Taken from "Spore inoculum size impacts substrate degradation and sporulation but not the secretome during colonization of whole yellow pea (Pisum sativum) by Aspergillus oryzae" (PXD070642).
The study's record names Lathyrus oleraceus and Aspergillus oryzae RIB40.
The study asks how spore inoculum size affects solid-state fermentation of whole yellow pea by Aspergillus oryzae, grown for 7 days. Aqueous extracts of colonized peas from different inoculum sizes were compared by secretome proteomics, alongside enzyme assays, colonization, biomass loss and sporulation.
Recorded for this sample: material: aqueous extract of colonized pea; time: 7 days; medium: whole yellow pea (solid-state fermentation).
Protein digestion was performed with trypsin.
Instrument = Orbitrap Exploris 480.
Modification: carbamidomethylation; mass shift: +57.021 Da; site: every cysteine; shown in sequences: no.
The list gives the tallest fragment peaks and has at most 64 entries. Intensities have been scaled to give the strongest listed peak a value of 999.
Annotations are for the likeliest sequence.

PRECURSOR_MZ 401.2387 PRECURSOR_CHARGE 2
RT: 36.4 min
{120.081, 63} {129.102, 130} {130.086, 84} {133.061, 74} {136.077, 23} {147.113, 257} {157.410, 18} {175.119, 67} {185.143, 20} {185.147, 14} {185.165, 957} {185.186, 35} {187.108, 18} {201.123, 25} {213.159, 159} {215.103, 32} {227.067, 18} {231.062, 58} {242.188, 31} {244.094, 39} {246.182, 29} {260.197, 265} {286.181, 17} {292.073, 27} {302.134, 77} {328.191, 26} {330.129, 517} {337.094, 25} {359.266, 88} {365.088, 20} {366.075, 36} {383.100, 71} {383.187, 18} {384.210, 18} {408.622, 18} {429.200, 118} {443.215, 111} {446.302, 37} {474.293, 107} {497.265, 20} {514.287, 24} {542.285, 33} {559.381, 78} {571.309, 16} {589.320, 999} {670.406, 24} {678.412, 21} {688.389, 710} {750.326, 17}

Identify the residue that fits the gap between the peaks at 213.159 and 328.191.
The residue matching the gap of 115.032 is aspartate (D), residue mass 115.027.

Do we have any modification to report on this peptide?
No modifications to list.

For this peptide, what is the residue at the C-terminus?
K (lysine).

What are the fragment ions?
147.113 y1
260.197 y2
359.266 y3
474.293 y4
589.320 y5
688.389 y6
213.159 b2
328.191 b3
443.215 b4
542.285 b5
129.102 y1-18
130.086 y1-17
242.188 y2-18
571.309 y5-18
185.165 a2
514.287 a5
187.108 VD-28 internal
215.103 VD internal
231.062 DD internal
330.129 VDD internal
429.200 VDDV internal

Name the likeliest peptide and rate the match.
- LVDDVIK (prob. 99%)

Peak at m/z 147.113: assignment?
Assignment for m/z 147.113: y1, i.e. the last residue (K), charge 1+.

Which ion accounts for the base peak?
m/z 589.320 is due to y5, that is, the last 5 residues (DDVIK), charge 1+.